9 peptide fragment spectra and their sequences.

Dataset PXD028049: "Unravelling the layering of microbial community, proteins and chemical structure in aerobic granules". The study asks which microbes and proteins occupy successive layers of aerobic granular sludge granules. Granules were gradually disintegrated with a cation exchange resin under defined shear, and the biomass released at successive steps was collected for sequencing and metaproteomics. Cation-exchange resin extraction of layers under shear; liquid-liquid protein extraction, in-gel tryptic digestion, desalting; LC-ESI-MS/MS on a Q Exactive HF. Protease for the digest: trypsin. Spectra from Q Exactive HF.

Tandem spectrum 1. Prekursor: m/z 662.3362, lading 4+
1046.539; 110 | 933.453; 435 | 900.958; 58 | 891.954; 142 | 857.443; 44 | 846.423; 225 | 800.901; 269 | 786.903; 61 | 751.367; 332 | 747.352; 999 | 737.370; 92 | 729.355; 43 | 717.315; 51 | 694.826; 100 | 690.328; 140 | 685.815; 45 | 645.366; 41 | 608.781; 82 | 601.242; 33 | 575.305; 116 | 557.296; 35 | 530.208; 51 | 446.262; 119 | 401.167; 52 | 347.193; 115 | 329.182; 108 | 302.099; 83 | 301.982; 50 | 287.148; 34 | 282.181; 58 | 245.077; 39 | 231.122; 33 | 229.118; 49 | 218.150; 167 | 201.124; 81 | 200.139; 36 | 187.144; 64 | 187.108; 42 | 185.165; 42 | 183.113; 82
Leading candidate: ASEASRDRVEDATLVLSVGDEVEAK
Confidence in the match: 99%
Also possible: none
PTMs: none
Monoisotopic mass: 2645.3144 Da
Share of listed intensity explained: 86%
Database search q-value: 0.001
Peak identities: 747.352 [y7], 933.453 [y9], 751.367 [b14(2+)], 800.901 [b15(2+)], 846.423 [y8], 218.150 [y2], 891.954 [b17-H2O(2+)], 690.328 [y6], 446.262 [y4], 575.305 [y5], 347.193 [y3], 1046.539 [y10], 329.182 [y3-H2O], 694.826 [b13(2+)], 302.099 [GDE internal], 608.781 [b11(2+)], 201.124 [y2-NH3], 900.958 [b17(2+)], 401.167 [VGDE internal], 717.315 [b7], 229.118 [VE internal], 685.815 [b13-H2O(2+)], 857.443 [b16(2+)], 187.108 [SV internal], 245.077 [ED internal], 200.139 [y2-H2O], 557.296 [y5-H2O]

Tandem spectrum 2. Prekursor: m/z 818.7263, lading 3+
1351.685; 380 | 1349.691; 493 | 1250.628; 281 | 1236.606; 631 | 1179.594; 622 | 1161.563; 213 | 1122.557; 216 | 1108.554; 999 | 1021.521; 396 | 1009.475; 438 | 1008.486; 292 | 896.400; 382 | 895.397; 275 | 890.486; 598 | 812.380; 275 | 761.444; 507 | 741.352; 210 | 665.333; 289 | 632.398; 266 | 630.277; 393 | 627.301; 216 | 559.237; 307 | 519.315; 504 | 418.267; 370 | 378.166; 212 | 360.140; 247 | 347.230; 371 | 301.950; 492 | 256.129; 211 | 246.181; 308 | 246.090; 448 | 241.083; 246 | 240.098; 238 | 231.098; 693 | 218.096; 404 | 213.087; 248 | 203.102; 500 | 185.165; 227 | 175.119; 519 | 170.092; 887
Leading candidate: TEQQASSLEETAASMEELTATVK
Confidence in the match: 99%
Also possible: none
PTMs: none
Monoisotopic mass: 2453.1479 Da
Share of listed intensity explained: 46%
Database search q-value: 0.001
Peak identities: 1108.554 [y10], 231.098 [b2], 1179.594 [y11], 890.486 [y8], 761.444 [y7], 519.315 [y5], 203.102 [a2], 1021.521 [y9], 1351.685 [y13], 347.230 [y3], 418.267 [y4], 246.181 [y2], 1250.628 [y12], 632.398 [y6], 213.087 [b2-H2O], 360.140 [EET internal]

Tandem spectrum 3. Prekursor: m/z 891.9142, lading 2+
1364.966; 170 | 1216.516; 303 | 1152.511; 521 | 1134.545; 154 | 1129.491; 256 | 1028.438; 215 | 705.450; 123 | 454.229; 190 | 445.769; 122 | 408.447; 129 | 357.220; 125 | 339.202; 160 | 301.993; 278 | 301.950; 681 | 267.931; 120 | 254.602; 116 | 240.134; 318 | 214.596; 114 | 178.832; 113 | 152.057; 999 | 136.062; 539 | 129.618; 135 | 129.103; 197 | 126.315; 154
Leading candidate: (pyro)-QKVDLSTFSDEEVM(ox)R
Confidence in the match: 90%
Also possible: none
PTMs: cyclisation to pyroglutamate on the N-terminus and oxidation on M14
Monoisotopic mass: 1781.8142 Da
Share of listed intensity explained: 31%
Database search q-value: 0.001
Peak identities: 1152.511 [y10-CH4SO], 240.134 [b2], 1216.516 [y10], 1129.491 [y9], 1028.438 [y8], 454.229 [b4], 339.202 [b3]

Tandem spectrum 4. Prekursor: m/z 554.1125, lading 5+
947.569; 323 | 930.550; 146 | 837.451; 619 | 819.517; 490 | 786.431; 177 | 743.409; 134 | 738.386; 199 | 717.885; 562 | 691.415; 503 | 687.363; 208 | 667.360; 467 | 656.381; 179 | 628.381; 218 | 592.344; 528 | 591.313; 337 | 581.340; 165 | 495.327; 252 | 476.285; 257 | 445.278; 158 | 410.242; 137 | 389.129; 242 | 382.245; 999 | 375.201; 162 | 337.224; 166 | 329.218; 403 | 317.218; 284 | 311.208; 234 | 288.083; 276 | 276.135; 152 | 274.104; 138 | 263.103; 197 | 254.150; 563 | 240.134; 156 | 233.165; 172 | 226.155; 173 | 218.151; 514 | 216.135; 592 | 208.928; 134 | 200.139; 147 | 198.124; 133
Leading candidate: SKIFDFVKPGVITGDDVQKVFQVAK picked at isotope +1
Confidence in the match: 90%
Also possible: none
PTMs: none
Monoisotopic mass: 2764.5164 Da
Share of listed intensity explained: 84%
Peak identities: 382.245 [VKPG internal], 837.451 [b7], 216.135 [b2], 254.150 [PGV internal], 717.885 [y13(2+)], 592.344 [y5], 218.151 [y2], 691.415 [y6], 819.517 [y7], 667.360 [y12(2+)], 329.218 [b3], 591.313 [b5], 947.569 [y8], 317.218 [y3], 288.083 [GDD internal], 476.285 [b4], 389.129 [TGDD internal], 311.208 [b3-H2O], 738.386 [b6], 263.103 [FD internal], 226.155 [KP internal], 581.340 [y10(2+)], 375.201 [VFQ internal], 445.278 [y4], 276.135 [FQ internal], 200.139 [y2-H2O], 930.550 [y8-NH3], 274.104 [TGD internal], 198.124 [b2-H2O]

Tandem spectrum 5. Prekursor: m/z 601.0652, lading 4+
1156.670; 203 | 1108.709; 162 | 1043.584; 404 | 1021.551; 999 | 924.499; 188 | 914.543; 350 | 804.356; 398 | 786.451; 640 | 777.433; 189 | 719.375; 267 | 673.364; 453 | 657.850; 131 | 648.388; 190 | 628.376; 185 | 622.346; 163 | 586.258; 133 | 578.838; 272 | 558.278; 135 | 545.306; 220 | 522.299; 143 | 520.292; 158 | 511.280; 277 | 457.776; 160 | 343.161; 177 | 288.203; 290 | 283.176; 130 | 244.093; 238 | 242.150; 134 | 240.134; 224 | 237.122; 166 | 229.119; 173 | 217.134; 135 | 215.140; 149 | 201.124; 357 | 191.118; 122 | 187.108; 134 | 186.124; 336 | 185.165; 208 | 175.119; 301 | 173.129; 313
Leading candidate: GKDLGSMDVNEVIEKLQQEIR
Confidence in the match: 99%
Also possible: none
PTMs: none
Monoisotopic mass: 2400.2319 Da
Share of listed intensity explained: 54%
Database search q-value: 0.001
Peak identities: 786.451 [y6], 673.364 [y5], 1043.584 [y8], 804.356 [b8], 201.124 [DL-CO internal], 914.543 [y7], 186.124 [b2], 175.119 [y1], 288.203 [y2], 578.838 [y9(2+)], 244.093 [NE internal], 545.306 [y4], 1156.670 [y9], 628.376 [y10(2+)], 343.161 [VNE internal], 229.119 [DL internal], 457.776 [y7(2+)], 522.299 [y8(2+)], 242.150 [LQ internal]

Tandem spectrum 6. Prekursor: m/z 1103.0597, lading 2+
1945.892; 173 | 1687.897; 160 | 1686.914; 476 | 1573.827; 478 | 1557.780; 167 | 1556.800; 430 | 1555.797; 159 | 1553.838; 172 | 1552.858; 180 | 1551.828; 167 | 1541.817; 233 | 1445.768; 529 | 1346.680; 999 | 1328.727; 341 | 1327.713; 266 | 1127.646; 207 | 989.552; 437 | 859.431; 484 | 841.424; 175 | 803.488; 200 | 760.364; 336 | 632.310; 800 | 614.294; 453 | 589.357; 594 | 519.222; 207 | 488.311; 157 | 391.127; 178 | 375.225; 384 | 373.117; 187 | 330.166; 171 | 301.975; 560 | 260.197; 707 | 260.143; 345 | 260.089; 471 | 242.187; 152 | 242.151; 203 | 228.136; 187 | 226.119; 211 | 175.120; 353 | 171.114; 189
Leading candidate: DGSMKIQVGANDGETITIDLK
Confidence in the match: 99%
Also possible: none
PTMs: none
Monoisotopic mass: 2204.0995 Da
Share of listed intensity explained: 76%
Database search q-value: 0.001
Peak identities: 1346.680 [y13], 632.310 [b6], 260.197 [y2], 589.357 [y5], 1445.768 [y14], 859.431 [b8], 1573.827 [y15], 1686.914 [y16], 260.089 [b3], 614.294 [b6-H2O], 989.552 [y9], 1556.800 [y15-NH3], 375.225 [y3], 260.143 [MK internal], 760.364 [b7], 519.222 [b5], 242.151 [IQ internal], 803.488 [y7], 228.136 [QV internal], 373.117 [b4-H2O], 391.127 [b4], 841.424 [b8-H2O], 1945.892 [b19], 330.166 [TID internal], 1555.797 [y15-H2O], 488.311 [y4], 242.187 [y2-H2O]

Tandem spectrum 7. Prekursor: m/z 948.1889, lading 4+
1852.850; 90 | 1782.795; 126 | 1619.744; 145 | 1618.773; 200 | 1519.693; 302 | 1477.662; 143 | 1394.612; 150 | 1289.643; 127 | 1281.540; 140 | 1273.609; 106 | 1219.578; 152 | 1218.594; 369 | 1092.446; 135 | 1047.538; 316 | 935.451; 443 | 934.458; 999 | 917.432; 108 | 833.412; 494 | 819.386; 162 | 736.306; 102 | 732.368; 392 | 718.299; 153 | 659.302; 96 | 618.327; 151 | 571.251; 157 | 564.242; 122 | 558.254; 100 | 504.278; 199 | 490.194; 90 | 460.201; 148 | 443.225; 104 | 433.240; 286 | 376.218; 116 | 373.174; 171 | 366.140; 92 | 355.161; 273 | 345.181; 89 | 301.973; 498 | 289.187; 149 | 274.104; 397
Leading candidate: DGTVSFETDSAGNITIGGSQAYVDDAGNLTTNNAGSAAK
Confidence in the match: 99%
Also possible: none
PTMs: none
Monoisotopic mass: 3788.7249 Da
Share of listed intensity explained: 71%
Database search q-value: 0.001
Peak identities: 934.458 [y10], 833.412 [y9], 274.104 [b3], 732.368 [y8], 1218.594 [y13], 1047.538 [y11], 1519.693 [y16], 433.240 [y5], 355.161 [b4-H2O], 1618.773 [y17], 504.278 [y6], 373.174 [b4], 718.299 [b7-H2O], 618.327 [y7], 1394.612 [b14], 289.187 [y3], 460.201 [b5], 1477.662 [b15-H2O], 1281.540 [b13], 1092.446 [b11-H2O], 1289.643 [y14], 376.218 [y4], 917.432 [y10-NH3], 736.306 [b7], 1852.850 [y19]

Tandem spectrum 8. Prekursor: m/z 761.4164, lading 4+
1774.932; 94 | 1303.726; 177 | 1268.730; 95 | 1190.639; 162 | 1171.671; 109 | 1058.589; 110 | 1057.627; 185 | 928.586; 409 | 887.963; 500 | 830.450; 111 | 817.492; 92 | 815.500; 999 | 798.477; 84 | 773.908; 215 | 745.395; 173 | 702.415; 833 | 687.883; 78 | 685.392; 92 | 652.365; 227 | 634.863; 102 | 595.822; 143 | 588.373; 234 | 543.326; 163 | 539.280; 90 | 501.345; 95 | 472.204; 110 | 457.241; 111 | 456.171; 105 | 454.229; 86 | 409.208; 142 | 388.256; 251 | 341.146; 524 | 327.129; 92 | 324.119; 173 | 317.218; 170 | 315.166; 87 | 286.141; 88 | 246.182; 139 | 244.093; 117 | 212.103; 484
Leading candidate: KLQQYREMLIADGIDPNELLNSLAAVK
Confidence in the match: 99%
Also possible: none
PTMs: none
Monoisotopic mass: 3041.6220 Da
Share of listed intensity explained: 89%
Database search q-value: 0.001
Peak identities: 815.500 [y8], 702.415 [y7], 341.146 [PNE internal], 887.963 [b15(2+)], 212.103 [PN internal], 928.586 [y9], 388.256 [y4], 588.373 [y6], 652.365 [b10(2+)], 773.908 [b13(2+)], 1057.627 [y10], 1303.726 [b10], 745.395 [b12(2+)], 317.218 [y3], 1190.639 [b9], 595.822 [b9(2+)], 246.182 [y2], 244.093 [NE internal], 830.450 [b14(2+)], 1171.671 [y11], 456.171 [DPNE internal], 634.863 [y12(2+)], 501.345 [y5], 1268.730 [y12], 1774.932 [b15], 685.392 [y7-NH3], 327.129 [DPN internal], 539.280 [b8(2+)], 286.141 [DGI internal], 315.166 [LNS internal], 454.229 [PNEL internal], 798.477 [y8-NH3], 687.883 [b11(2+)]

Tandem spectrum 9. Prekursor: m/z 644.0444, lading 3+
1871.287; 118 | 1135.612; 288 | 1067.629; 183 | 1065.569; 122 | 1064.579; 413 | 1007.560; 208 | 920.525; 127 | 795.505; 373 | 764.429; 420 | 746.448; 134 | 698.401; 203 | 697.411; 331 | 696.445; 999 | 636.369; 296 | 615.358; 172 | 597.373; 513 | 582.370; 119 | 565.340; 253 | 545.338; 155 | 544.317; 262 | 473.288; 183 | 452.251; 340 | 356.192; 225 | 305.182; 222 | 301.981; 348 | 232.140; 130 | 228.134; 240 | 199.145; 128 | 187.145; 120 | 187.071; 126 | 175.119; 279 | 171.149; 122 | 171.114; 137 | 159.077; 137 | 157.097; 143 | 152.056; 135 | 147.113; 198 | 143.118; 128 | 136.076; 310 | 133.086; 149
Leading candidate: KLGAAGVVVAGSGVQAIFGTK
Confidence in the match: 99%
Also possible: none
PTMs: none
Monoisotopic mass: 1929.1047 Da
Share of listed intensity explained: 64%
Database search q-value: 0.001
Peak identities: 696.445 [b8], 597.373 [b7], 764.429 [y7], 1064.579 [y11], 795.505 [b9], 452.251 [y4], 636.369 [y6], 1135.612 [y12], 565.340 [y5], 228.134 [VQ internal], 356.192 [GVQA internal], 305.182 [y3], 1007.560 [y10], 147.113 [y1], 1067.629 [b13], 157.097 [GV internal], 171.114 [LG internal], 159.077 [GT internal], 143.118 [LG-CO internal], 199.145 [VV internal], 920.525 [y9], 171.149 [VV-CO internal]